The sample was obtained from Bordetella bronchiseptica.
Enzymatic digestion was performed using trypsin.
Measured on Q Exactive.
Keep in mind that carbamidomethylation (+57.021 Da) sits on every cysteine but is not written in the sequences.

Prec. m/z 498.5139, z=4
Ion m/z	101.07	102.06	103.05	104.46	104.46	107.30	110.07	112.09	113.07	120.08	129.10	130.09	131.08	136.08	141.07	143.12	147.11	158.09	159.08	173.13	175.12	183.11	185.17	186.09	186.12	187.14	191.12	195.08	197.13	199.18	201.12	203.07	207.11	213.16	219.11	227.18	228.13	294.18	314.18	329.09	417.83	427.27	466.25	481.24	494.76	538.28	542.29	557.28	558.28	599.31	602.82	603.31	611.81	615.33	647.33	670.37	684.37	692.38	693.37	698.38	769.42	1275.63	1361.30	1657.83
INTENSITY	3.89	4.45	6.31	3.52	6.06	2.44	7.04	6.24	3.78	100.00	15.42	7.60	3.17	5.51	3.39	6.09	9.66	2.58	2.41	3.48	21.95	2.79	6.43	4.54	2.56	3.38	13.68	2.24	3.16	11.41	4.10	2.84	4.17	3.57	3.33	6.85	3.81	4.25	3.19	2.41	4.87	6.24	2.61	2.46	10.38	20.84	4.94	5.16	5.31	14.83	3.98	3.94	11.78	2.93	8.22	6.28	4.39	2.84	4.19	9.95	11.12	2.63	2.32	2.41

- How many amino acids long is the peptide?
  The peptide is 18 residues long.

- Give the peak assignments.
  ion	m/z
y1 +R	175.12
y7++	466.25
y8++ +G	494.76
y9++ +S	538.28
y10++ +F	611.81
y11++ +A	647.33
b2 +KG	186.12
b3 +Q	314.18
b4 +L	427.27
b5 +D	542.29
b6 +G	599.31
b7 +V	698.38
b8 +A	769.42
y1-NH3	158.09
y5-NH3	684.37
y11-H2O	1275.63
internal GT-CO	131.08
internal GT-H2O	141.07
internal GT	159.08
internal GQ	186.09
internal AF-CO	191.12
internal AF	219.11
internal GVA	228.13
imm Q	101.07
imm E	102.06
imm R-NH3	112.09
imm F	120.08

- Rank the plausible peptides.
  KGQLDGVAFSGTEQELRR
Est. probability: 0.99
Lower-ranked matches: none found

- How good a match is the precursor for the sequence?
  Referenced to the computed m/z of 498.5131, the error is +1.7 ppm.

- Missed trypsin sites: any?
  The sequence shows 2: after K1 and R17.